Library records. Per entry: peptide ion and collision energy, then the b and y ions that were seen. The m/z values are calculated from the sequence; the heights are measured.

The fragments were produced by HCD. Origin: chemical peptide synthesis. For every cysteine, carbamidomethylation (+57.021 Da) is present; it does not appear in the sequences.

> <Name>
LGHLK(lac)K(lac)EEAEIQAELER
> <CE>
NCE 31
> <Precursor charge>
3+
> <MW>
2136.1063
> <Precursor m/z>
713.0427
(171.113,28) b2
(175.119,100) y1
(209.126,7) y3(2+)
(304.162,14) y2
(308.172,20) b3
(417.246,29) y3
(475.769,27) b7(2+)
(540.290,29) b8(2+)
(546.288,28) y4
(575.809,27) b9(2+)
(617.325,78) y5
(621.372,5) b5
(640.330,8) b10(2+)
(745.384,93) y6
(758.878,16) y12(2+)
(796.420,16) b13(2+)
(821.488,22) b6
(858.468,45) y7
(917.483,2) b15(2+)
(950.531,14) b7
(987.511,31) y8
(1058.548,27) y9
(1079.573,16) b8
(1150.610,20) b9
(1279.653,17) b10

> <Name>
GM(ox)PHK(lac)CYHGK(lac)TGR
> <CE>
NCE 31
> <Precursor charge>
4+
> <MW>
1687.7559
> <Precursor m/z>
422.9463
(175.119,48) y1
(205.064,51) b2
(220.092,16) b4(2+)
(232.140,100) y2
(243.133,3) y6(3+)
(267.112,4) b6(3+)
(295.666,12) y5(2+)
(302.117,5) b3
(333.188,41) y3
(364.196,25) y6(2+)
(400.165,3) b6(2+)
(445.728,11) y7(2+)
(463.223,57) y10(3+)
(481.697,9) b7(2+)
(533.304,7) y4
(590.326,83) y5
(727.385,8) y6
(890.448,2) y7

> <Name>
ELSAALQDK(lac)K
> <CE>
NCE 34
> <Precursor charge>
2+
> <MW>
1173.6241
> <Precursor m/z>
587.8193
(147.113,38) y1
(243.134,38) b2
(330.166,6) b3
(347.229,73) y2
(352.203,5) y5(2+)
(387.721,5) y6(2+)
(401.203,4) b4
(462.256,48) y3
(472.240,4) b5
(590.314,52) y4
(703.398,80) y5
(774.436,82) y6
(845.473,39) y7
(932.505,100) y8

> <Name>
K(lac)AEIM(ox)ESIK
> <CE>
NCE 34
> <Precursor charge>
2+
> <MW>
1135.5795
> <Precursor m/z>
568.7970
(147.113,100) y1
(260.197,9) y2
(272.160,95) b2
(312.157,8) y5(2+)
(347.229,21) y3
(401.203,76) b3
(476.271,6) y4
(514.287,26) b4

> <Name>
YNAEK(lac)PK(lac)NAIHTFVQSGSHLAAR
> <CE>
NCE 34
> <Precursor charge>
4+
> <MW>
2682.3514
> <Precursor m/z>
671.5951
(175.119,24) y1
(246.156,4) y2
(278.114,61) b2
(284.172,5) y5(2+)
(317.193,14) y3
(349.151,23) b3
(356.198,3) y7(2+)
(399.714,8) y8(2+)
(430.277,15) y4
(470.905,6) b11(3+)
(470.913,6) y13(3+)
(478.193,8) b4
(513.278,10) y10(2+)
(567.336,10) y5
(586.812,4) y11(2+)
(637.006,5) y17(3+)
(637.336,19) y12(2+)
(654.368,5) y6
(669.357,74) y18(3+)
(705.854,17) b11(2+)
(705.865,17) y13(2+)
(711.390,18) y7
(736.062,13) y19(3+)
(797.926,6) y15(2+)
(798.422,41) y8
(854.948,19) y16(2+)
(926.480,53) y9
(955.006,10) y17(2+)
(1003.532,100) y18(2+)
(1025.549,32) y10
(1103.590,5) y19(2+)
(1172.617,25) y11
(1273.642,21) b10
(1273.665,21) y12
(1410.701,17) b11
(1410.724,17) y13

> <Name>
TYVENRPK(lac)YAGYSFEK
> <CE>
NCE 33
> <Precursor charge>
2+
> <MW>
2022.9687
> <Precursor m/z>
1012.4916
(147.113,74) y1
(265.118,100) b2
(276.155,44) y2
(364.187,19) b3
(423.224,47) y3
(510.256,67) y4
(676.336,17) b11(2+)
(730.341,35) y6
(763.373,40) b6
(766.381,16) y12(2+)
(860.426,22) b7
(1060.542,22) b8
(1223.605,29) b9
(1294.643,36) b10
(1351.664,46) b11
(1514.727,23) b12
(1601.759,18) b13

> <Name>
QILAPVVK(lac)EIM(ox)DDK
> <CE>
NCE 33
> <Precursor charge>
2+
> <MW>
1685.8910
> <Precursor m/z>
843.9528
(147.113,19) y1
(242.150,81) b2
(262.140,14) y2
(355.234,52) b3
(377.167,5) y3
(426.271,13) b4
(524.202,22) y4
(631.321,22) y10(2+)
(637.286,25) y5
(666.839,3) y11(2+)
(766.329,24) y6
(966.445,37) y7
(1065.513,34) y8
(1164.582,11) y9
(1261.634,100) y10
(1332.672,25) y11
(1445.756,25) y12

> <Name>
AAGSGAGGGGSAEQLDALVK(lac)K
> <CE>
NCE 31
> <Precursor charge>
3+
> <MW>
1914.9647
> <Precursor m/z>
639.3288
(143.081,11) b2
(147.113,100) y1
(200.103,55) b3
(287.135,5) b4
(347.229,57) y2
(373.226,6) y6(2+)
(429.768,1) y7(2+)
(446.297,19) y3
(472.215,34) b7
(558.319,10) y9(2+)
(559.381,9) y4
(745.445,41) y6
(786.915,3) y16(2+)
(858.529,16) y7
(986.588,6) y8
(1115.631,9) y9
(1171.534,2) b15
(1186.668,8) y10
(1273.700,1) y11
(1387.743,1) y13

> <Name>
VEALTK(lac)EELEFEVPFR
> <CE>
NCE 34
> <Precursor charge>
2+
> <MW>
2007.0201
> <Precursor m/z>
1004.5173
(175.119,41) y1
(229.118,83) b2
(300.155,73) b3
(322.187,7) y2
(419.240,100) y3
(518.309,46) y4
(647.351,21) y5
(714.403,3) b6
(794.420,44) y6
(923.462,41) y7
(1036.546,45) y8
(1165.589,50) y9
(1294.631,76) y10
(1494.747,51) y11
(1595.795,52) y12
(1708.879,11) y13
(1779.916,7) y14

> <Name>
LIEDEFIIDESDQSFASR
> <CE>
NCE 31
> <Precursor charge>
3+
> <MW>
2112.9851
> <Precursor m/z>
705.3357
(175.119,100) y1
(227.175,30) b2
(262.151,31) y2
(284.148,12) y5(2+)
(333.188,20) y3
(471.245,12) b4
(480.257,53) y4
(567.289,55) y5
(600.288,19) b5
(684.326,12) y12(2+)
(695.347,26) y6
(747.356,48) b6
(810.374,35) y7
(860.440,9) b7
(897.406,85) y8
(973.524,8) b8
(1000.958,2) y17(2+)
(1026.449,17) y9
(1088.551,9) b9
(1141.476,26) y10
(1254.560,18) y11